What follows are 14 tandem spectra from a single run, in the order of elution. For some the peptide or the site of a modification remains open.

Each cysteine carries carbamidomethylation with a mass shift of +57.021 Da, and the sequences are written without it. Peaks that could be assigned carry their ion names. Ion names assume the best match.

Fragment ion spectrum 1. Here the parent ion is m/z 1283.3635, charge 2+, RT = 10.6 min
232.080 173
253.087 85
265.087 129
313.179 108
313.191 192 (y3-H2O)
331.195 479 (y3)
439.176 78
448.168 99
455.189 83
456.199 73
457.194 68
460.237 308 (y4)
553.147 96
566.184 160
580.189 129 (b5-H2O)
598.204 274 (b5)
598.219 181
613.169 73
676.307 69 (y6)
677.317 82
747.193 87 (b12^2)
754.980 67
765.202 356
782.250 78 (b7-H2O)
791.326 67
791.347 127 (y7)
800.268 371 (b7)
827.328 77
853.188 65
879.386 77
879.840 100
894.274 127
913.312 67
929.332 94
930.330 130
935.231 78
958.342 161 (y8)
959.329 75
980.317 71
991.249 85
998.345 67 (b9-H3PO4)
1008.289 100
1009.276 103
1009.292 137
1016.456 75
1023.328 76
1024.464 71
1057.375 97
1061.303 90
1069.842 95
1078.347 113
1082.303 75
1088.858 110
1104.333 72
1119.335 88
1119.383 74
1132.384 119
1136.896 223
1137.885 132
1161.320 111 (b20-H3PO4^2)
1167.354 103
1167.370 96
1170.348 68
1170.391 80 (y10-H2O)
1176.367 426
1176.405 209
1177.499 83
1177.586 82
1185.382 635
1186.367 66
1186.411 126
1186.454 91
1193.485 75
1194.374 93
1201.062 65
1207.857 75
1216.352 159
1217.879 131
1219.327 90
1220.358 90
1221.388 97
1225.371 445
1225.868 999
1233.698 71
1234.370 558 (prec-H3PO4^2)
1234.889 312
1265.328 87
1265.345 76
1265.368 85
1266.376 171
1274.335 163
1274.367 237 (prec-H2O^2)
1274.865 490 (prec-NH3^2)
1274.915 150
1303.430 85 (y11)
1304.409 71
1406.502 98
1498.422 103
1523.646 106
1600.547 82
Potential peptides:
- ESEHDSDES[+79.9663]S[+79.9663]DDDS[+79.9663]DSEEPSK | about even
- ESEHDS[+79.9663]DESS[+79.9663]DDDS[+79.9663]DSEEPSK | less likely
- ESEHDS[+79.9663]DES[+79.9663]SDDDS[+79.9663]DSEEPSK | less likely

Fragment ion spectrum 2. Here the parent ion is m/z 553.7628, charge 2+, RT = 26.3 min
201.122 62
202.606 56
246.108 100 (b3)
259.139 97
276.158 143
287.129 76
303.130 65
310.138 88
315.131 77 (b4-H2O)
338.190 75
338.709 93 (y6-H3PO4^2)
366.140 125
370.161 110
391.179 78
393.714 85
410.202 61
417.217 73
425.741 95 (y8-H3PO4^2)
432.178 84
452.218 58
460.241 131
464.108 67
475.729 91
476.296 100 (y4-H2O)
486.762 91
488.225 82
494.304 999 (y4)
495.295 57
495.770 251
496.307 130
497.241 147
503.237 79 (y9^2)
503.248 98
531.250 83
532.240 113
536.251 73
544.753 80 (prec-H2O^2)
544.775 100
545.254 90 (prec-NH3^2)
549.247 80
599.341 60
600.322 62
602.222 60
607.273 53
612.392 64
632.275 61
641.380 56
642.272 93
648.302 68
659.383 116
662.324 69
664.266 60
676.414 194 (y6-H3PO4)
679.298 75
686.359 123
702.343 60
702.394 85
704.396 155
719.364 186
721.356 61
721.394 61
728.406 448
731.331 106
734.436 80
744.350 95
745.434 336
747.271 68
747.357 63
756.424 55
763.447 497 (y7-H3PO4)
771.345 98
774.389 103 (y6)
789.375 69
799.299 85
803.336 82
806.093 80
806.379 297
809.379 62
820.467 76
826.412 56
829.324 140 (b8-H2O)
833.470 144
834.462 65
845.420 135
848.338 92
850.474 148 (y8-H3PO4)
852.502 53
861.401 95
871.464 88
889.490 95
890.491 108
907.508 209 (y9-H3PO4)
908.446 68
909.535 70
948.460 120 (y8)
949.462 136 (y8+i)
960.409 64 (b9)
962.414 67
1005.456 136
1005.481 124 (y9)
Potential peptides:
- TGSSS[+79.9663]LPHLK | almost certain
Precursor error: -5.3 ppm
Matched intensity: 30%
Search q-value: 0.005

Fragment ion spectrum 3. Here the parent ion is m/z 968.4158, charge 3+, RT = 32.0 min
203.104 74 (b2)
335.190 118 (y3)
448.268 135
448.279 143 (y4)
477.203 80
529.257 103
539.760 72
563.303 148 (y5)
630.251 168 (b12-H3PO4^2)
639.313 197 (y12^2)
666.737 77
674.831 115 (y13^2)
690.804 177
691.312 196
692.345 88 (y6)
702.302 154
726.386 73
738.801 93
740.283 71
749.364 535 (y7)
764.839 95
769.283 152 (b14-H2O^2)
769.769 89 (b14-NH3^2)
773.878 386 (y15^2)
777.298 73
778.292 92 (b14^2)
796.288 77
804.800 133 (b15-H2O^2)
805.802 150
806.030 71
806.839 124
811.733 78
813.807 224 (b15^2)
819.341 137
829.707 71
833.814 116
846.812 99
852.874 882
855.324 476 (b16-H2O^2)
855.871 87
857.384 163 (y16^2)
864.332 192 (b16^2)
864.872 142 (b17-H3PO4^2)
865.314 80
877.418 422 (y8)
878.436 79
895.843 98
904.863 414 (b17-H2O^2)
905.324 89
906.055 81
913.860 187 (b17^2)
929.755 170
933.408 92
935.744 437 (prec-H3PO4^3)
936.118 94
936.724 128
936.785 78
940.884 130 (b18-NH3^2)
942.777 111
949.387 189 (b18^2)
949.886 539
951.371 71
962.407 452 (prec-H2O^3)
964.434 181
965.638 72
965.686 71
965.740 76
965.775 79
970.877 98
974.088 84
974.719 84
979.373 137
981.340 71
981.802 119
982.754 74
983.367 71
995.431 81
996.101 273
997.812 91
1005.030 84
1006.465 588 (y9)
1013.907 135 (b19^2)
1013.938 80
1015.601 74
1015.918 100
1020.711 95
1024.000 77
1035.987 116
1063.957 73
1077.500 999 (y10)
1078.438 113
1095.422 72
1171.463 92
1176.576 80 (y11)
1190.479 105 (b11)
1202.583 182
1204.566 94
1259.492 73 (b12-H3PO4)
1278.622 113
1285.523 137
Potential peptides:
- TTDEGAKN[+0.9840]NEES[+79.9663]PTATVAEQGEDITSK | about even
- TTDEGAKNN[+0.9840]EES[+79.9663]PTATVAEQGEDITSK | less likely

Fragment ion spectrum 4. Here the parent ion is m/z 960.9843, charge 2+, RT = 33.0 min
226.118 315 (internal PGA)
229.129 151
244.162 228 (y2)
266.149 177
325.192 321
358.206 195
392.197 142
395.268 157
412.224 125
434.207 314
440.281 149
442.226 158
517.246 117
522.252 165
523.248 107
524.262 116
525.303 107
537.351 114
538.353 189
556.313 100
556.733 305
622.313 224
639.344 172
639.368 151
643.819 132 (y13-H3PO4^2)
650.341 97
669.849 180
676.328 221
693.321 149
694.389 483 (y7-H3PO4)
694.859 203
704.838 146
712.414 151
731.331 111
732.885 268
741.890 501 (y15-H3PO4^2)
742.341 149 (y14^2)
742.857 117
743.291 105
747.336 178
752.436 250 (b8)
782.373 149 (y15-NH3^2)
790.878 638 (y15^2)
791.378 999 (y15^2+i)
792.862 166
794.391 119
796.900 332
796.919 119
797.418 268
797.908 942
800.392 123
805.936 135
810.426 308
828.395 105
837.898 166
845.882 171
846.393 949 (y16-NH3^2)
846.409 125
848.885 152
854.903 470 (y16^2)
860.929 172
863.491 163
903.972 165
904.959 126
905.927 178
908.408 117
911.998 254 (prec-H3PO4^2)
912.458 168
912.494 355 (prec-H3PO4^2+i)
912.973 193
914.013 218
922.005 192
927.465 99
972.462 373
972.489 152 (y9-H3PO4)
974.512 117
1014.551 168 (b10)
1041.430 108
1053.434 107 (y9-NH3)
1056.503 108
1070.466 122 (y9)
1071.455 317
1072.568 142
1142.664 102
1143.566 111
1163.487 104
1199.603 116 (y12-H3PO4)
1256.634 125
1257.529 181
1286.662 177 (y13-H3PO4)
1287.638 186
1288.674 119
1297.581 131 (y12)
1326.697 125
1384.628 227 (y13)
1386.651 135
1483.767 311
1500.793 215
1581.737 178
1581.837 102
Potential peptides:
- IVQPVSGAVYDRPGAS[+79.9663]PK | almost certain
Precursor error: +1.8 ppm
Matched intensity: 34%

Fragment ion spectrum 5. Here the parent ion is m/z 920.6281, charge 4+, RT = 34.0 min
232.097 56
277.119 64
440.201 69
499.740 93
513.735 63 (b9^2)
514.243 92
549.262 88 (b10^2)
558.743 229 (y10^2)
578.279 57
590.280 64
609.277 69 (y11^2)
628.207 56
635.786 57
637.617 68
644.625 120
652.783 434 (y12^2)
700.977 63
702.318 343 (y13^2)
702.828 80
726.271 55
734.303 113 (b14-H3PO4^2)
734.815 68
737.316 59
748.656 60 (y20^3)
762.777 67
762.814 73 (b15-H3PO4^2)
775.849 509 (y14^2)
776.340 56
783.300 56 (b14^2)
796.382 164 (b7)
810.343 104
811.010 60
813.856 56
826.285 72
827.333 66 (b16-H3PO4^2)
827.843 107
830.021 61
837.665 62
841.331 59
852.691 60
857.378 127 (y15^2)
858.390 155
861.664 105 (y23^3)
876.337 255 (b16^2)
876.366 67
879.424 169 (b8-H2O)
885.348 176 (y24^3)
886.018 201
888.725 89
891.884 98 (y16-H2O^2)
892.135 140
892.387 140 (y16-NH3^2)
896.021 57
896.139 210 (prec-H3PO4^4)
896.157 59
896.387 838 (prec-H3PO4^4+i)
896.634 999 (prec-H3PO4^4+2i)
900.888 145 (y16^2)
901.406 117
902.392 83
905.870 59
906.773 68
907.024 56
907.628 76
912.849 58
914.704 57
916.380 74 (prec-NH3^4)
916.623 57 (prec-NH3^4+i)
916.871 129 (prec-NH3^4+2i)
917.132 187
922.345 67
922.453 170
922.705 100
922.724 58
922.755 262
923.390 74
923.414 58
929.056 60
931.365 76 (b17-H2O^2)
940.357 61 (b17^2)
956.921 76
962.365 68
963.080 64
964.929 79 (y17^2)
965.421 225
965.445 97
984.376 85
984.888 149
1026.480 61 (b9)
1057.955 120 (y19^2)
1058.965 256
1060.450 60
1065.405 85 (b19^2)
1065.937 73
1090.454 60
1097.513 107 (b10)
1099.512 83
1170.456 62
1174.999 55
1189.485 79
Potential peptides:
- TTHVEEVTEAGDS[+79.9663]EGEQSYFVSTPDEHPGGHDR | more likely than not

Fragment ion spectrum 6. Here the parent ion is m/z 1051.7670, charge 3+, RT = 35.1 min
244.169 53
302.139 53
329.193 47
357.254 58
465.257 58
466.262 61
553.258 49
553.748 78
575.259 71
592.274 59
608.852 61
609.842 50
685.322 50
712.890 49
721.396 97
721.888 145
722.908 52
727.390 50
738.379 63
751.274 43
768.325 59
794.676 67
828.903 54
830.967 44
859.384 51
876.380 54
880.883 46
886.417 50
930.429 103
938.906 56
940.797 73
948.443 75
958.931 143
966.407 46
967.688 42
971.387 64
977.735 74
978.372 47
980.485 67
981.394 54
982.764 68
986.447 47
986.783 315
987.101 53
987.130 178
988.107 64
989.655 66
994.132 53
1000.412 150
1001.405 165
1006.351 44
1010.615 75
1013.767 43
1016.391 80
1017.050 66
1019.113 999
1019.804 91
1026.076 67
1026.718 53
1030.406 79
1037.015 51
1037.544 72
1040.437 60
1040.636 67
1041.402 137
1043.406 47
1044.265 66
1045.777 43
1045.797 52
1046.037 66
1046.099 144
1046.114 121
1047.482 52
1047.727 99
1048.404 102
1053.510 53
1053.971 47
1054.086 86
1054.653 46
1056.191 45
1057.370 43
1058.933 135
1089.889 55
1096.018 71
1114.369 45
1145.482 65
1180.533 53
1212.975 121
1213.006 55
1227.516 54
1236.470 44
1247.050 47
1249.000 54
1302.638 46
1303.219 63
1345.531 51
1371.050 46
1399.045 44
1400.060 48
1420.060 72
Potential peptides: unidentified

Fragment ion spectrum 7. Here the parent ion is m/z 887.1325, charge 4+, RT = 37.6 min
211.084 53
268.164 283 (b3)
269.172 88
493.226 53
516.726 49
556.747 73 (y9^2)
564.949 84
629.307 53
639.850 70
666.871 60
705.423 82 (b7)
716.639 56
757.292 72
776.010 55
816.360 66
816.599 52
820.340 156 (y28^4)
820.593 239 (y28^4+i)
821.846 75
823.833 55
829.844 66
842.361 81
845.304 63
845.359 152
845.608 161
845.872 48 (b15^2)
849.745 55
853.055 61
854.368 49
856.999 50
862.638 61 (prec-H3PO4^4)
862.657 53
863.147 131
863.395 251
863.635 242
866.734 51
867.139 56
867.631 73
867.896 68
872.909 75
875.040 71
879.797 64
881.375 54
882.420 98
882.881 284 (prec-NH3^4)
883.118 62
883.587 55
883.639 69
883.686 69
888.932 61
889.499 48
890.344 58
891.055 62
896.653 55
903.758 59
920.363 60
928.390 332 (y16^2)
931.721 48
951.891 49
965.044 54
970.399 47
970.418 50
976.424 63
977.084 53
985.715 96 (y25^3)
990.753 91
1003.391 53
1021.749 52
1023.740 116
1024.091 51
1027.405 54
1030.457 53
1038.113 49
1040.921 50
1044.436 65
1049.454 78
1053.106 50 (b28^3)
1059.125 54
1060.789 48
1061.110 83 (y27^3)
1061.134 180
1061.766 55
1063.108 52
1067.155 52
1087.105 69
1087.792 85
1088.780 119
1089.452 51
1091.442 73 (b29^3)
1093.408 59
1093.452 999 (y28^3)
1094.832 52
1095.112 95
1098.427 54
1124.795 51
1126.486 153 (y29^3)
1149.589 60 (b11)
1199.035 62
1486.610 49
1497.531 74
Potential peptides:
- PAVPLLNSNNEKMS[+79.9663]DPNMEANSHYGHNDDVR | less likely
- PAVPLLNS[+79.9663]NNEKMSDPNMEANSHYGHNDDVR | less likely

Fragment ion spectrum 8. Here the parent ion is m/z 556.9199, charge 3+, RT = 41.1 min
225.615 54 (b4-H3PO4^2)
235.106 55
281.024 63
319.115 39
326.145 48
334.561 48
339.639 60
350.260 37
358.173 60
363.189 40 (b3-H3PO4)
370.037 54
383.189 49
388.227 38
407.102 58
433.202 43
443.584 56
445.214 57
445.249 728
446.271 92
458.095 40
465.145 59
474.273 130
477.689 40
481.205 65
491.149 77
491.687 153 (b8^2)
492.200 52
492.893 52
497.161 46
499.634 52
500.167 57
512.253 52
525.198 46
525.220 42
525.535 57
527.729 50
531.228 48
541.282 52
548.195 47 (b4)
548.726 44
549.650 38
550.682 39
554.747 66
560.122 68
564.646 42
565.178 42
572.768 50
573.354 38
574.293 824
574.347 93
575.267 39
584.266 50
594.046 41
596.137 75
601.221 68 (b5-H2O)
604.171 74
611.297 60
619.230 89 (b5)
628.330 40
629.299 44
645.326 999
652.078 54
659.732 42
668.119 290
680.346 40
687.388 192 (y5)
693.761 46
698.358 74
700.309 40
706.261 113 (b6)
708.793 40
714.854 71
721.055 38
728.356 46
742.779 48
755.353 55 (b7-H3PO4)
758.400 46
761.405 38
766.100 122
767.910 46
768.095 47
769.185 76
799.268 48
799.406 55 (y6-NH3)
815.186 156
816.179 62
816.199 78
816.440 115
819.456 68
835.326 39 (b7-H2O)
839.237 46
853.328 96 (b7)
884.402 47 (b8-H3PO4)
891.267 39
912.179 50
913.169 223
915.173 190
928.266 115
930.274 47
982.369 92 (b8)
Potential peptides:
- RHS[+79.9663]SASFENVWLR | more likely than not
- RHSS[+79.9663]ASFENVWLR | less likely

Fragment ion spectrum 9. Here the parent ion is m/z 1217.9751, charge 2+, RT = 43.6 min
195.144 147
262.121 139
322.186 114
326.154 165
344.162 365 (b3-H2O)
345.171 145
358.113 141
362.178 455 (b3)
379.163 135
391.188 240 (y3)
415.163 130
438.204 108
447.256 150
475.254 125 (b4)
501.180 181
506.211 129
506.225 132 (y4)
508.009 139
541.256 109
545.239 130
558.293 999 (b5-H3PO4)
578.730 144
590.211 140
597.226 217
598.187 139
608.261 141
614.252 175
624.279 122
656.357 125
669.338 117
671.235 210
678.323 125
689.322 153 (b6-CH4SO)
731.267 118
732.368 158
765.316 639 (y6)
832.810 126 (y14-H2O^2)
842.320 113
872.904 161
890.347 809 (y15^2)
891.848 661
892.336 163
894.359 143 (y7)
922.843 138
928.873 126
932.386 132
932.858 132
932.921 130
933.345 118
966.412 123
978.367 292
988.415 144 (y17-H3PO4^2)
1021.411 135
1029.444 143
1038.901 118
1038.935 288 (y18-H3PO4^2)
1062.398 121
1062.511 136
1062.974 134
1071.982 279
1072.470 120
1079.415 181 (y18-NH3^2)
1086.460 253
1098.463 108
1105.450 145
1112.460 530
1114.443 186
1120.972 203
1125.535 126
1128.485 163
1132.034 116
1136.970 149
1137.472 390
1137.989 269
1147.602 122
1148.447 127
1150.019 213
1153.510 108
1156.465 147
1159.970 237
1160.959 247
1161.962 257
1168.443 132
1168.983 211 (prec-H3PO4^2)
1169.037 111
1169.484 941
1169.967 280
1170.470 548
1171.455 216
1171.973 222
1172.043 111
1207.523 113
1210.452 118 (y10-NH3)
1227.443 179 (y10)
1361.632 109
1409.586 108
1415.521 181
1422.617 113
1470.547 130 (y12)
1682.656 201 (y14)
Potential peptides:
- M[+15.9949]ITIT[+79.9663]PPDQDDSMECVDSER | almost certain
Precursor error: -0.8 ppm
Matched intensity: 28%
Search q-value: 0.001

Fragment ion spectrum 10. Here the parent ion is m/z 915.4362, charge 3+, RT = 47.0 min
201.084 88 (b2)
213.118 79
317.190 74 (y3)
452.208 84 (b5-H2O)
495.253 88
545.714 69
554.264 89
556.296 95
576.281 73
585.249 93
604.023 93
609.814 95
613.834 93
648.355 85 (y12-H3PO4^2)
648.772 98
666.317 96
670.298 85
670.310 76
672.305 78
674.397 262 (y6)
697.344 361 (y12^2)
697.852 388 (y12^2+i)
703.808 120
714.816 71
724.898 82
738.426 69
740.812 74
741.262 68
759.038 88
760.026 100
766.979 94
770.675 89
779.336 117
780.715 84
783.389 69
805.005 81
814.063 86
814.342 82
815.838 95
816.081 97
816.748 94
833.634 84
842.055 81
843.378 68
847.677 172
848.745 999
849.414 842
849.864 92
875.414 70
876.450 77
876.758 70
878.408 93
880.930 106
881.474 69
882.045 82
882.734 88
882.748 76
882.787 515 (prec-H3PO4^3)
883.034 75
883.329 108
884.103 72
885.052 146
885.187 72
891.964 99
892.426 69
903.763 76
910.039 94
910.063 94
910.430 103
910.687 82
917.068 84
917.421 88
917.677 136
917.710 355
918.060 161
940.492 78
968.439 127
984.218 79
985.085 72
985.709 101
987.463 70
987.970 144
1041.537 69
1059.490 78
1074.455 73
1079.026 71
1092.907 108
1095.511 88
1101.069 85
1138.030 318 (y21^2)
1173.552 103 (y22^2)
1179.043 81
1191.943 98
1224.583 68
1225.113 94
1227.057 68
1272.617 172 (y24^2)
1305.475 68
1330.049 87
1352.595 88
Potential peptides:
- AEPTAPLSHSASSDPADRLS[+79.9663]PFLAAR | highly likely
Precursor error: -3.6 ppm
Matched intensity: 20%
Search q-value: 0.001

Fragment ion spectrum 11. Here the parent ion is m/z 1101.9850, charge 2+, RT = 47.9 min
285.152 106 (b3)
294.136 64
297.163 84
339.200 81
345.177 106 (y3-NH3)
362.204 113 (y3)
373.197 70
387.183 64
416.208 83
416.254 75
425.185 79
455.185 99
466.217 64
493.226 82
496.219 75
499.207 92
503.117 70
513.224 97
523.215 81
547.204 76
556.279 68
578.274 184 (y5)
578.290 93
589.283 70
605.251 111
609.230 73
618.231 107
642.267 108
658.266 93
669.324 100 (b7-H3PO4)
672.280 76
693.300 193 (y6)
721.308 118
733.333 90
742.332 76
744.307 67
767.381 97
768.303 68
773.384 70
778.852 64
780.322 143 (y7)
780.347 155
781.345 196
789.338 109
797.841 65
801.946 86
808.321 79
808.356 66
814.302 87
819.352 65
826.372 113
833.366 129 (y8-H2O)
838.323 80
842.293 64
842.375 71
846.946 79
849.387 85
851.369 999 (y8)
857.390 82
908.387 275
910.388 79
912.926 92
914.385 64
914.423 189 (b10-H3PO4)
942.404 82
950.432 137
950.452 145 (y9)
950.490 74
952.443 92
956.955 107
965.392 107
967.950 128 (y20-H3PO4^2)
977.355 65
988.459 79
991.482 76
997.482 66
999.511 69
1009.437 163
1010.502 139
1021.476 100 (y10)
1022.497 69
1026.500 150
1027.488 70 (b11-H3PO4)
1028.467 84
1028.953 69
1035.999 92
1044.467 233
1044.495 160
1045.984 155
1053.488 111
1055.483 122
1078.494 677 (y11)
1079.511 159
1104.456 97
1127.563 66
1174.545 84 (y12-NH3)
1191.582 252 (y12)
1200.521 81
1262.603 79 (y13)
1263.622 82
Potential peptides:
- GLNLSS[+79.9663]DSSALGAVASDSEQSK | less likely
- GLNLS[+79.9663]SDSSALGAVASDSEQSK | less likely
- GLNLSSDS[+79.9663]SALGAVASDSEQSK | less likely
- GLNLSSDSS[+79.9663]ALGAVASDSEQSK | less likely

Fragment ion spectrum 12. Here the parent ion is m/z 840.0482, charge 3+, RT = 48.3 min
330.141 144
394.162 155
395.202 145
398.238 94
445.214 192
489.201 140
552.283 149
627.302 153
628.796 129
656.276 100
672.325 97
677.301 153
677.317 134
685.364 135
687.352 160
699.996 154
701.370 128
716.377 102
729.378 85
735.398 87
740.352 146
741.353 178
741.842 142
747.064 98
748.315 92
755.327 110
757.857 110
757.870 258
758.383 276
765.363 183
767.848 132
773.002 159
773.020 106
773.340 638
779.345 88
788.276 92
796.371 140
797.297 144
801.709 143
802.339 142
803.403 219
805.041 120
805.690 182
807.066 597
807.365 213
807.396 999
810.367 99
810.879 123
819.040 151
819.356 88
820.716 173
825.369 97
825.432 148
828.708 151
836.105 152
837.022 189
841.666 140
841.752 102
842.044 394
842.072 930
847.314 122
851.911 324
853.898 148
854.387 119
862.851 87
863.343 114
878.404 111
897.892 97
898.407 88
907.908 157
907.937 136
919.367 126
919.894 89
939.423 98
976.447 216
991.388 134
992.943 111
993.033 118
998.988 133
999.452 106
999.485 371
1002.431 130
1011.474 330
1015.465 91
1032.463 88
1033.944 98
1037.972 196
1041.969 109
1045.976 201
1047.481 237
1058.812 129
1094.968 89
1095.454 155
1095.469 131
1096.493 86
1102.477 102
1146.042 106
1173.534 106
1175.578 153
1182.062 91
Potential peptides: unknown

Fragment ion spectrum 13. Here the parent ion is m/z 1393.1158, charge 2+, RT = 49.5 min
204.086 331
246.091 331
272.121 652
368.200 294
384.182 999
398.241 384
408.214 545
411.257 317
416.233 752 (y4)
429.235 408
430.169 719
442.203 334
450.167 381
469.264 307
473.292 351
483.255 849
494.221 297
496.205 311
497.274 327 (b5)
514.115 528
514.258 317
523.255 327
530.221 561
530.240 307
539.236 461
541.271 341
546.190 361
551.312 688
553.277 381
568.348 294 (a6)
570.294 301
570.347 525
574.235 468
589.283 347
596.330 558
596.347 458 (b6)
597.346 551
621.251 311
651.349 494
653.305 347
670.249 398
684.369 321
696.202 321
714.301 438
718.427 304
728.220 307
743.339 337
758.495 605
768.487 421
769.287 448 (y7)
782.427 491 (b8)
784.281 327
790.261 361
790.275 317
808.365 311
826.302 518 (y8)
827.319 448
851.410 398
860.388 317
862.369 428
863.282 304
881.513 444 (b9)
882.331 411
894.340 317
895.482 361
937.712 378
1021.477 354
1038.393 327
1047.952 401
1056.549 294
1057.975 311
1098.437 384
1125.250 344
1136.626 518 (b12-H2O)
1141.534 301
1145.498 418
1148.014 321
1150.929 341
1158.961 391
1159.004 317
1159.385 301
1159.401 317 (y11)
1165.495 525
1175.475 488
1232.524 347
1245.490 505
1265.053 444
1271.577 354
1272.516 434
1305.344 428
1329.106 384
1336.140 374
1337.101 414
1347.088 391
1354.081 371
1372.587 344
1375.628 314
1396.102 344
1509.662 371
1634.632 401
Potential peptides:
- IPTNAVSVVSSVDSAQASDMGGES[+79.9663]PGSR | about even

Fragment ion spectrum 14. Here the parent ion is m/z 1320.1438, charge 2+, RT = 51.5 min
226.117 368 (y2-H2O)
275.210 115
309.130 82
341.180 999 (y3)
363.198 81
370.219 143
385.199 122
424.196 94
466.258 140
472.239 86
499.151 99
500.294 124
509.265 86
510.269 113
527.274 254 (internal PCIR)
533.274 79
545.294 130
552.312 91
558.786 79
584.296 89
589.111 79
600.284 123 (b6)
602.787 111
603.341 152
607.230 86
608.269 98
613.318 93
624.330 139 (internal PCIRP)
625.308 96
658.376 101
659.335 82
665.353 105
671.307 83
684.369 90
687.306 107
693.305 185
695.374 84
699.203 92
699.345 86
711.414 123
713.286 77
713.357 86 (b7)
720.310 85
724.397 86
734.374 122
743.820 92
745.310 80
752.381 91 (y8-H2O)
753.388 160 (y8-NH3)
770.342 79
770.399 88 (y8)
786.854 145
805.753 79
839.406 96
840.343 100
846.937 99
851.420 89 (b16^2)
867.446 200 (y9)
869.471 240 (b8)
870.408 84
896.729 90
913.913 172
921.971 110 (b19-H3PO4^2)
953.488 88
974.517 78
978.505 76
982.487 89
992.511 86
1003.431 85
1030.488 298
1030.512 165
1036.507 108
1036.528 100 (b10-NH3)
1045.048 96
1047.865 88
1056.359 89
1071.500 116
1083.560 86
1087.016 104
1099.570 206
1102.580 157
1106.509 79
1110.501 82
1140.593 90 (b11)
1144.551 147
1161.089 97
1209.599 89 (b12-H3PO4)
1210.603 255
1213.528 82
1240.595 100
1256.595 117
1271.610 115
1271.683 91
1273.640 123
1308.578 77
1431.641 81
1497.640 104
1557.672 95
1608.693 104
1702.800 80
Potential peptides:
- LSAAPCIRPSSS[+79.9663]PPTVAPASASLPQP | about even
- LSAAPCIRPSSSPPT[+79.9663]VAPASASLPQP | less likely
- LSAAPCIRPSSSPPTVAPASAS[+79.9663]LPQP | less likely
- LSAAPCIRPSSSPPTVAPAS[+79.9663]ASLPQP | less likely

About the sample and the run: Taxon: Homo sapiens. Proteins were digested with trypsin. The instrument in this experiment was autoflex.